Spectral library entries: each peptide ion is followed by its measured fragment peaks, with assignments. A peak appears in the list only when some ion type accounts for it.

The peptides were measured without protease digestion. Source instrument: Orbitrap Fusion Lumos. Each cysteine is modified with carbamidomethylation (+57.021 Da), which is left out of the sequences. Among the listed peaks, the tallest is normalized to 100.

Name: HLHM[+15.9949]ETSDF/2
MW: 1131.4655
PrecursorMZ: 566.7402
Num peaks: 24
110.071 20 immonium H
120.081 20 immonium F
166.086 25 y1
203.066 6 int. SD
223.154 5 a2
251.149 13 b2
263.102 3 y2-18
281.112 19 y2
370.197 15 b3-18
388.208 10 b3
535.239 13 b4
600.285 5 b5-64
636.291 8 a5
664.284 32 b5
701.334 12 b6-64
737.334 8 a6
747.323 30 b6-18
765.328 44 b6
788.368 4 b7-64
834.353 27 b7-18
852.364 10 b7
903.393 41 b8-64
967.391 100 b8
1132.466 12 p
Match probability: 0.99